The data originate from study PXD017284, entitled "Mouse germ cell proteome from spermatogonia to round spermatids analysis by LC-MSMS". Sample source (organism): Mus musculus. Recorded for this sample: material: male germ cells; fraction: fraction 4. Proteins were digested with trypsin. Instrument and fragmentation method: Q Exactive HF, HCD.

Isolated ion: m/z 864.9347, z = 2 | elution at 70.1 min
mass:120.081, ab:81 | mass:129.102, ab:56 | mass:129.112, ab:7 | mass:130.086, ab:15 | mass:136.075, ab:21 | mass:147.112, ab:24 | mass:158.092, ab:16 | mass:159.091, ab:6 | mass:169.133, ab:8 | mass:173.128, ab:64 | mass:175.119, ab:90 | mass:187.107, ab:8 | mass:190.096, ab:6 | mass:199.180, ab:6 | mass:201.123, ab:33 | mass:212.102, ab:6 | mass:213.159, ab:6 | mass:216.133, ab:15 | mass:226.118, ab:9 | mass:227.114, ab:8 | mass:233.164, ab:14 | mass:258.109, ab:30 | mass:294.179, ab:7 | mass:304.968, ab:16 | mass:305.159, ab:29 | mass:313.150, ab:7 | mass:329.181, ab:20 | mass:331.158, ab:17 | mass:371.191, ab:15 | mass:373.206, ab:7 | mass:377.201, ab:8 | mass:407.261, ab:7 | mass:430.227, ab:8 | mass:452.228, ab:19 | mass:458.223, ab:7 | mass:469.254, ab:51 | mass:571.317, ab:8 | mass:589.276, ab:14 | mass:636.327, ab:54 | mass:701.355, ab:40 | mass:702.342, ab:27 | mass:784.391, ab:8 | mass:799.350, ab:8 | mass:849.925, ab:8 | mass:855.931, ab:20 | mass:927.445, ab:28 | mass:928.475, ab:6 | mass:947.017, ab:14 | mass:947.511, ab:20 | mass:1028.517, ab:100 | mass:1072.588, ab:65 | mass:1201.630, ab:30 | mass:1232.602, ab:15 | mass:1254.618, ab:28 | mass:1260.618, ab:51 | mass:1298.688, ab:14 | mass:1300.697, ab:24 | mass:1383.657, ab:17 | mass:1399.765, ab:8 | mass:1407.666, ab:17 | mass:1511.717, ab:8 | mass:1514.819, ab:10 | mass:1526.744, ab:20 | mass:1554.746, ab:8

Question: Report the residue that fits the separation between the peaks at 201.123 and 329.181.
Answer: The peaks are 128.058 apart, matching glutamine (Q) with residue mass 128.059.

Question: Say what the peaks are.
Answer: 175.119 [y1+]; 469.254 [y3+]; 784.391 [y6+]; 1028.517 [y8+]; 636.327 [y10++]; 201.123 [b2+]; 329.181 [b3+]; 458.223 [b4+]; 701.355 [b6+]; 1260.618 [b11+]; 1554.746 [b13+]; 158.092 [y1-NH3+]; 305.159 [y2-NH3+]; 452.228 [y3-NH3+]; 1254.618 [y10-NH3+]; 1383.657 [y11-NH3+]; 1511.717 [y12-NH3+]; 173.128 [a2+]; 430.227 [a4+]; 855.931 [p-H2O++]; 187.107 [internal SV]; 258.109 [internal QE]; 371.191 [internal LQE]; 120.081 [imm(F)]; 129.112 [imm(R)]

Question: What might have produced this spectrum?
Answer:
1) SLQESRPFSVEFFR: high

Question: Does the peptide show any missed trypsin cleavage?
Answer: Missed cleavages: none.